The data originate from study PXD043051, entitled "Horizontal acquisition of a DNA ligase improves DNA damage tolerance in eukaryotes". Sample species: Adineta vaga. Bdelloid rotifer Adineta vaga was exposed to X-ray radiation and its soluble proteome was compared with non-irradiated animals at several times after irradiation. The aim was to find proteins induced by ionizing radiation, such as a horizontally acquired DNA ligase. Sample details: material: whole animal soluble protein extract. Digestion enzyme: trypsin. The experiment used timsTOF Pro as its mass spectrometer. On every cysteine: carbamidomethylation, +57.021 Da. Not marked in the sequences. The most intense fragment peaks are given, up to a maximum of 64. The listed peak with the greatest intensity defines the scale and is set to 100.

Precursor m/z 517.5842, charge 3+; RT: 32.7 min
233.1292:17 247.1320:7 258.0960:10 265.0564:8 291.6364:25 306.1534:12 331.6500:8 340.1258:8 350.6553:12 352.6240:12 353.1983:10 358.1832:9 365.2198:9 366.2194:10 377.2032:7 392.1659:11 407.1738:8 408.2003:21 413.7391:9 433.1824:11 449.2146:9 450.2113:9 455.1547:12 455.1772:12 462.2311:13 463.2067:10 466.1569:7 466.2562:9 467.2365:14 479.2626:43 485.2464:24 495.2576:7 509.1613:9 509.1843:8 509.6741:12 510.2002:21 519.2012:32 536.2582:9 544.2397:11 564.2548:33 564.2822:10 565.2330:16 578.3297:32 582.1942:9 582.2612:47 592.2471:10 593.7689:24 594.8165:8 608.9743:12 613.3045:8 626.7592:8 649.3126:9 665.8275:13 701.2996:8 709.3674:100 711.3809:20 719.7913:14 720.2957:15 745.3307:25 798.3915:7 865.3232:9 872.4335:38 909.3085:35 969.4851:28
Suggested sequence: QNKND[Dehydrated]PYMVNFAK (confidence 0.45)
Measured neutral mass: 1549.731 Da
Ion assignments: 291.6364: b5^2 | 331.6500: b6-NH3^2 | 353.1983: b3-H2O | 365.2198: y3 | 392.1659: int(PYM) | 462.2311: y4-NH3 | 467.2365: b4-H2O | 479.2626: y4 | 485.2464: b4 | 564.2548: b5-H2O | 565.2330: b5-NH3 | 578.3297: y5 | 582.2612: b5 | 593.7689: b10^2 | 709.3674: y6 | 872.4335: y7 | 969.4851: y8